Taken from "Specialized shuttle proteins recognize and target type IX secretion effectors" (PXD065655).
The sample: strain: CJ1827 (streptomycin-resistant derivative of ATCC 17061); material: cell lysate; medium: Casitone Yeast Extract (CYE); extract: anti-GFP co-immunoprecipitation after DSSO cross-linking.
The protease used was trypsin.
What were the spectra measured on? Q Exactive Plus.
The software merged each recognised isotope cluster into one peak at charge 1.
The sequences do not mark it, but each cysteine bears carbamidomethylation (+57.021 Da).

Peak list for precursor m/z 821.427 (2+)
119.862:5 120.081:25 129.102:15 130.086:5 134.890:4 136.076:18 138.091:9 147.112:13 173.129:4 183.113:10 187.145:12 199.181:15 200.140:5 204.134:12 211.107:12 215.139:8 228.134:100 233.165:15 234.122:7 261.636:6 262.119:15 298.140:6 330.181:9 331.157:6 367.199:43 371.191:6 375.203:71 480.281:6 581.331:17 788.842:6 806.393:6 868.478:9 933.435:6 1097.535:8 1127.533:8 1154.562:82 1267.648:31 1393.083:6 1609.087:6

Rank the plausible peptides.
INFIGNDSSITIYGK [99%]

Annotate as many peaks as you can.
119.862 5 n/a
120.081 25 immonium F
129.102 15 y1-H2O
130.086 5 y1-NH3
134.890 4 n/a
136.076 18 immonium Y
138.091 9 n/a
147.112 13 y1
173.129 4 n/a
183.113 10 n/a
187.145 12 internal IT-CO
199.181 15 n/a
200.140 5 a2
204.134 12 y2
211.107 12 b2-NH3
215.139 8 internal IT
228.134 100 b2
233.165 15 n/a
234.122 7 internal NF-CO
261.636 6 n/a
262.119 15 internal NF
298.140 6 n/a
330.181 9 n/a
331.157 6 n/a
367.199 43 y3
371.191 6 n/a
375.203 71 b3
480.281 6 y4
581.331 17 y5
788.842 6 n/a
806.393 6 n/a
868.478 9 y8
933.435 6 n/a
1097.535 8 y10
1127.533 8 n/a
1154.562 82 y11
1267.648 31 y12
1393.083 6 n/a
1609.087 6 n/a

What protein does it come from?
Uncharacterized conserved protein (SAMN05444388_11022, A0A1M5SJA8), residues 505 to 519.

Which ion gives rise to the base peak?
mz=228.134; ion=b2; description=the first 2 residues (IN), charge 1+

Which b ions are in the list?
b2 and b3.